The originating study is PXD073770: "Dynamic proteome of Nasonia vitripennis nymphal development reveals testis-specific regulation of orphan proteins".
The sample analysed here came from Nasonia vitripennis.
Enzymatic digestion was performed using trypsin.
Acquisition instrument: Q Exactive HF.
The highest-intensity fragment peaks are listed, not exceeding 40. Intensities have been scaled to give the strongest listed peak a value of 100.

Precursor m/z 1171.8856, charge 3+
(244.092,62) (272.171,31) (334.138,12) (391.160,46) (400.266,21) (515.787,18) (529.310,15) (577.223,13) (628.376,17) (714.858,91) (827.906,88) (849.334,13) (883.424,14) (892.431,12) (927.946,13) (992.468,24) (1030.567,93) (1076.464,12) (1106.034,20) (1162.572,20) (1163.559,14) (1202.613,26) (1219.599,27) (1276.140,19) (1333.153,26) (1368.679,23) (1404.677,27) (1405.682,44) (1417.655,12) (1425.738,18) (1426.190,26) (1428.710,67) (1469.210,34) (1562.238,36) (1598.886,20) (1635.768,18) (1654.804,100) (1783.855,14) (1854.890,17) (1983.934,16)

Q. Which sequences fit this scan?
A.
* NEFGESNANLNLNIEAEPEPEGDGPTFVEKPR, 0.99

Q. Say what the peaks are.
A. 272.17 [y2 +PR]; 400.27 [y3 +K]; 529.31 [y4 +E]; 628.38 [y5 +V]; 1030.57 [y9]; 515.79 [y9^2]; 1202.61 [y11 +GD]; 1428.71 [y13 +PE]; 714.86 [y13^2]; 1654.80 [y15 +PE]; 827.91 [y15^2]; 1783.86 [y16 +E]; 892.43 [y16^2]; 1854.89 [y17 +A]; 927.95 [y17^2]; 1983.93 [y18 +E]; 992.47 [y18^2]; 1106.03 [y20^2 +NI]; 1162.57 [y21^2 +L]; 1219.60 [y22^2 +N]; 1276.14 [y23^2 +L]; 1333.15 [y24^2 +N]; 1368.68 [y25^2 +A]; 1469.21 [y27^2 +SN]; 1562.24 [y29^2 +GE]; 1635.77 [y30^2 +F]; 244.09 [b2 +NE]; 391.16 [b3 +F]; 577.22 [b5 +GE]; 849.33 [b8 +SNA]; 1076.46 [b10 +NL]; 883.42 [y16-H2O^2]; 334.14 [internal EFG]

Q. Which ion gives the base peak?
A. mz=1654.804; ion=y15; description=the last 15 residues (PEPEGDGPTFVEKPR), charge 1+